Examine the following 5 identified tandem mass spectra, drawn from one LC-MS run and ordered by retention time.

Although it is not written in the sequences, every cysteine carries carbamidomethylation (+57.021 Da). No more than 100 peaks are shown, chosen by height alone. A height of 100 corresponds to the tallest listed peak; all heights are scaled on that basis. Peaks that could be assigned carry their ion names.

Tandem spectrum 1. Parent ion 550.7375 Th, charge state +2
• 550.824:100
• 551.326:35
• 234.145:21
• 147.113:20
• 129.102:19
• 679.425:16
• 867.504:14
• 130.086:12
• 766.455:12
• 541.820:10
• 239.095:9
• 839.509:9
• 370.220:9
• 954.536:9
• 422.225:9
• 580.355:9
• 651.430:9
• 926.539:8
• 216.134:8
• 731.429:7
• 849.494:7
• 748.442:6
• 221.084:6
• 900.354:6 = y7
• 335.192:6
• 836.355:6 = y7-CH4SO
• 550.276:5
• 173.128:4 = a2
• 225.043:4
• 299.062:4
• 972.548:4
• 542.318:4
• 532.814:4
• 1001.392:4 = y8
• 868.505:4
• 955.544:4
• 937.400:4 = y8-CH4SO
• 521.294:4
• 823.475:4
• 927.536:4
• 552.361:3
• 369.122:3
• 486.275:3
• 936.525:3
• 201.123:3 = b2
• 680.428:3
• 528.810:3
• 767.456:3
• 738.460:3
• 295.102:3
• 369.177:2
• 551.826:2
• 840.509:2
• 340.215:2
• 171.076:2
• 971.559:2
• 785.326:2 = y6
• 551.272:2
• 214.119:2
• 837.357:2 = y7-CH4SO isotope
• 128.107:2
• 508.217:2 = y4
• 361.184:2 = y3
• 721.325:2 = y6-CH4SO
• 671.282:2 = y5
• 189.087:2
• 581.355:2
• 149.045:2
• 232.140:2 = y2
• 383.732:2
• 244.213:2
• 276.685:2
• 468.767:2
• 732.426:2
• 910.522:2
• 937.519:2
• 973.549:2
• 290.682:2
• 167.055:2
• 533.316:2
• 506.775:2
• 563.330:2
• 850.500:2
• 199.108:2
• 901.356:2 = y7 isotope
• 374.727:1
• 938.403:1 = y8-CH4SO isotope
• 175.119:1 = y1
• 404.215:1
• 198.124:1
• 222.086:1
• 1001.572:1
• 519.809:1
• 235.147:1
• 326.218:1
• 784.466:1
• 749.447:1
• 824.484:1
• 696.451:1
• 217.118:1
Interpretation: VTDNYM(ox)EGR (confidence 90%)
Likely interfering peptide: VNRPIVSTSK, 2+, precursor 550.82. Ions: y1 147.113, b2 214.119, y2 234.145, y3 335.192, b3 370.220, y4 422.225, y5 521.294, b5 580.355, b6 679.425, y7 731.429, b7 766.455, b8 867.504, b9 954.536, y9 1001.572

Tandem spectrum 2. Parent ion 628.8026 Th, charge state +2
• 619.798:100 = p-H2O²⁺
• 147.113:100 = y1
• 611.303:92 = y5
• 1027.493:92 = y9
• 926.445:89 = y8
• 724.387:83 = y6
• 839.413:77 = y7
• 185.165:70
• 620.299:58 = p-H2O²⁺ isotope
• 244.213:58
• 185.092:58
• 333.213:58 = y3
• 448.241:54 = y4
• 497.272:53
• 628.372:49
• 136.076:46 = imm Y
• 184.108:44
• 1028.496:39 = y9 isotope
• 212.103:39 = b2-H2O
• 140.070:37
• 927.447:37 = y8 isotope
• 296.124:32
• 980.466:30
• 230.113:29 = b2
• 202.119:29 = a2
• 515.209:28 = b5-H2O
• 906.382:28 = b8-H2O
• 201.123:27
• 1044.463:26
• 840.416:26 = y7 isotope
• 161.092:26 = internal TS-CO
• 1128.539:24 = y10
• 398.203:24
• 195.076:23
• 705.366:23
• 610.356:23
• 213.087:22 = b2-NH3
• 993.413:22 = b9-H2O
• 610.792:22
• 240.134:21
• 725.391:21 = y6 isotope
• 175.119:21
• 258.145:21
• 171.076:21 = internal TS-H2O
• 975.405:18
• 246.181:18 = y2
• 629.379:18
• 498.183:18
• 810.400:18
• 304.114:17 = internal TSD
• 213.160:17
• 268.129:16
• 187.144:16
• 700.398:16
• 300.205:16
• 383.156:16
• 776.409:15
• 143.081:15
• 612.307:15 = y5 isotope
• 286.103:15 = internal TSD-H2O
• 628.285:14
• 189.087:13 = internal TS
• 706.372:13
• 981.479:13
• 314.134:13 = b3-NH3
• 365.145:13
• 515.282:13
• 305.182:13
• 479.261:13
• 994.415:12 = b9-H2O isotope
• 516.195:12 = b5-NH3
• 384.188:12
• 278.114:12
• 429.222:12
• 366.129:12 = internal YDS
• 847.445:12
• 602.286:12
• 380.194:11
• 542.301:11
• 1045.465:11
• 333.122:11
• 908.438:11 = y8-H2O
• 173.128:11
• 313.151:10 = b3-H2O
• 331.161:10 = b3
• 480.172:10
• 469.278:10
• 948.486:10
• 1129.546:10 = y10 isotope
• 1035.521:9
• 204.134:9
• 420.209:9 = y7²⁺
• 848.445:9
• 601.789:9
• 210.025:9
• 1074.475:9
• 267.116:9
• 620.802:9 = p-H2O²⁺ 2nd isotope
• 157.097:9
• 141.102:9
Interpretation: QTTSDLYDSVK (confidence 99%)

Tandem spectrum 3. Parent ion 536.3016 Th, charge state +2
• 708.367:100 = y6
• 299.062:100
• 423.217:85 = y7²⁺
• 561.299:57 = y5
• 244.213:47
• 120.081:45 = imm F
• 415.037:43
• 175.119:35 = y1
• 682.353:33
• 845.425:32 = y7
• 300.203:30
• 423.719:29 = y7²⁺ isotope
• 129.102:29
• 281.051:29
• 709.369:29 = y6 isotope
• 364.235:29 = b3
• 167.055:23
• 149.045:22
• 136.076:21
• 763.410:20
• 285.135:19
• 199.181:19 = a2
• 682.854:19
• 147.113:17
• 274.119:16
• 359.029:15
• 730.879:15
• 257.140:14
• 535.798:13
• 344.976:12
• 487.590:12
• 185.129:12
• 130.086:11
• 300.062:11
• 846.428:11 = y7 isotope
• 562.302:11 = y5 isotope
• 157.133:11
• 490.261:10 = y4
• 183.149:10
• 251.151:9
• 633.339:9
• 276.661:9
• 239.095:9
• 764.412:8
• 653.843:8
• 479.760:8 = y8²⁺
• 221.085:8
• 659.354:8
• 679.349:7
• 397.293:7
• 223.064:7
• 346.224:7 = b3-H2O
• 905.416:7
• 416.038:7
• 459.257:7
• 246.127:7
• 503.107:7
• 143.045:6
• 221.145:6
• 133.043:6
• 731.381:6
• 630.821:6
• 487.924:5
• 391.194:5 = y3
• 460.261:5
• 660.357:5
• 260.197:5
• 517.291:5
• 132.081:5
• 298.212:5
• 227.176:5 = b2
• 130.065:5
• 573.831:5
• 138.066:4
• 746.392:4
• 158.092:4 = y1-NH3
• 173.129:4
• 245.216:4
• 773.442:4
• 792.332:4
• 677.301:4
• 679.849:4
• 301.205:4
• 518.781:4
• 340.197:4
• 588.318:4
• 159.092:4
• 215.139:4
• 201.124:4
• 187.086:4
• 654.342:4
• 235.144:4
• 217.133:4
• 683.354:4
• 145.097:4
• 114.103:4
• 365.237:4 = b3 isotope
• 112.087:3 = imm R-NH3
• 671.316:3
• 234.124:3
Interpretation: LLHFAVTDR (confidence 99%)

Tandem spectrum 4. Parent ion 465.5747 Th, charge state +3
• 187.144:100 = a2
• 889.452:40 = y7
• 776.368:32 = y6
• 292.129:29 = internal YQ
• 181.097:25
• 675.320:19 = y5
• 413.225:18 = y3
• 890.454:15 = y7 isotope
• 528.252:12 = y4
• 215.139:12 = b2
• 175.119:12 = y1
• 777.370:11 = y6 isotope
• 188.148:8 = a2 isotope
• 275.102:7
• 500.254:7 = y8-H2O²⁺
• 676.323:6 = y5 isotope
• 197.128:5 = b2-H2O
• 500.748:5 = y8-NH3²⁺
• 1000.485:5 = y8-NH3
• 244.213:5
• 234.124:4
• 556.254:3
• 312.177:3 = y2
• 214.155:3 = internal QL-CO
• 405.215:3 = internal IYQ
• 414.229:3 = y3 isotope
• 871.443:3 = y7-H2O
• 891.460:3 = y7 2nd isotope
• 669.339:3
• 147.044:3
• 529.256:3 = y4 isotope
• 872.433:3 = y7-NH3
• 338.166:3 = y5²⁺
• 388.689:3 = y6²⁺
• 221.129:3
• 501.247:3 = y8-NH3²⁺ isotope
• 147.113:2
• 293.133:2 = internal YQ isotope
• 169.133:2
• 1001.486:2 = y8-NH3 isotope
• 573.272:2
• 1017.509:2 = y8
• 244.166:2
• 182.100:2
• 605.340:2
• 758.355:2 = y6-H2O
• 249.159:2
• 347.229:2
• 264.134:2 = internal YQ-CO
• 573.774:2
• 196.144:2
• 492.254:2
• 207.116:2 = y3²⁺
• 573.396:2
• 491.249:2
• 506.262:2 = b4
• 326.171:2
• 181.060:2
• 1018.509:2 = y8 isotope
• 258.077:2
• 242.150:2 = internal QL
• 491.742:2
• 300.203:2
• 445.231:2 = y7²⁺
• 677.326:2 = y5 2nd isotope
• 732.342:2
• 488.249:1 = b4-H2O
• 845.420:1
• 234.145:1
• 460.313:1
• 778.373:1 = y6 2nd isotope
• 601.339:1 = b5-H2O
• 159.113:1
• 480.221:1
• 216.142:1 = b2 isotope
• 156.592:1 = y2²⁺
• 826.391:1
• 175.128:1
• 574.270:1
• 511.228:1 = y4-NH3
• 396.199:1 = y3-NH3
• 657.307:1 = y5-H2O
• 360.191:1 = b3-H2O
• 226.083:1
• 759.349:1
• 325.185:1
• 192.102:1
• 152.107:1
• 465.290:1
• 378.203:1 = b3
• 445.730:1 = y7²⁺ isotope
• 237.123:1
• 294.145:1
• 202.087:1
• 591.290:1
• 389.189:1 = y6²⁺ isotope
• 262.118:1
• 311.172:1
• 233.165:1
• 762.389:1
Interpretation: TIYQLTFDTHR (confidence 99%)

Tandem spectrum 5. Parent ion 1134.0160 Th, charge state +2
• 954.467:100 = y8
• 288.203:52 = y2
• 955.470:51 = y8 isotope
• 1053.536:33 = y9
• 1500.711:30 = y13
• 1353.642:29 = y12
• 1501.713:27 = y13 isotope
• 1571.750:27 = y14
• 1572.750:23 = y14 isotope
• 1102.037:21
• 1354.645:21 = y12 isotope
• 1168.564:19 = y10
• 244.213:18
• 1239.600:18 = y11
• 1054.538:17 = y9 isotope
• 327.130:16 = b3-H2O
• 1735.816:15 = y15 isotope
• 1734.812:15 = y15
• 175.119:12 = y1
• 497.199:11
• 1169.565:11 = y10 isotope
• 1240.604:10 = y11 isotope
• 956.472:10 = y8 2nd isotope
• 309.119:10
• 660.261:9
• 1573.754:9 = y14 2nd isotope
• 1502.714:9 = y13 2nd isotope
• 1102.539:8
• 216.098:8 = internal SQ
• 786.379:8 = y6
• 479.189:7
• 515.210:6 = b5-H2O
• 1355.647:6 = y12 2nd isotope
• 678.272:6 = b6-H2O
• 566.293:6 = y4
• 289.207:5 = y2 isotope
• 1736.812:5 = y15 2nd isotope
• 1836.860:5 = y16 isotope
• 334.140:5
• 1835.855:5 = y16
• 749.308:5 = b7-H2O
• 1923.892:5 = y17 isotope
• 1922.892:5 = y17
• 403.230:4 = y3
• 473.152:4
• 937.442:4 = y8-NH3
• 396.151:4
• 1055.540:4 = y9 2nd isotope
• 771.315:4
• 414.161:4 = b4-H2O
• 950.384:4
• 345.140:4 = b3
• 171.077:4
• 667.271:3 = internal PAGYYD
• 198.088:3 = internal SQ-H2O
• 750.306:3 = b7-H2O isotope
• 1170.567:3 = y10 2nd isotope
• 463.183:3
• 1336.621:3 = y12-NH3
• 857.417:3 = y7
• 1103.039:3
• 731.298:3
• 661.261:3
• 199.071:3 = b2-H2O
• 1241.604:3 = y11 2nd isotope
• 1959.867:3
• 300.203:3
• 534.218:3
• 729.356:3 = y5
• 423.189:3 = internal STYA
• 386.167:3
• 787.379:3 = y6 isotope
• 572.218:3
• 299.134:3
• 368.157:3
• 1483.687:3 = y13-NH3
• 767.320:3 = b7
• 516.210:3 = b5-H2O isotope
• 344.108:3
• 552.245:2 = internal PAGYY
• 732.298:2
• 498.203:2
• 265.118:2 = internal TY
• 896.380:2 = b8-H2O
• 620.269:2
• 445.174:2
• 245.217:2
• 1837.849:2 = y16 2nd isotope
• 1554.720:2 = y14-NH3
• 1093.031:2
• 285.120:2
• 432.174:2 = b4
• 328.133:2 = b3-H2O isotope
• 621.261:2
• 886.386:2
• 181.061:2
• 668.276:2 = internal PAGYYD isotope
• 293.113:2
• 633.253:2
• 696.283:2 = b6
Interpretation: ESQSTYAFNADVPAGYYDIR (confidence 99%)

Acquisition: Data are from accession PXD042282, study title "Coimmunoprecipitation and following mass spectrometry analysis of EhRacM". Taxonomy: Entamoeba histolytica HM-1:IMSS. DSP crosslinking, anti-HA agarose immunoprecipitation, HA-peptide elution; SP3 cleanup, reduction/alkylation, on-bead trypsin digestion; nanoLC C18 reverse-phase, Orbitrap Fusion Lumos DDA with HCD; Mascot/Scaffold search. Experimental condition: strain: HM-1:IMSS; material: trophozoites; genotype: empty vector (pEhEx-HA mock); treatment: DSP crosslinking; medium: BIS medium; extract: anti-HA co-immunoprecipitation eluate. Digestion: trypsin. Data acquired on Orbitrap Fusion Lumos.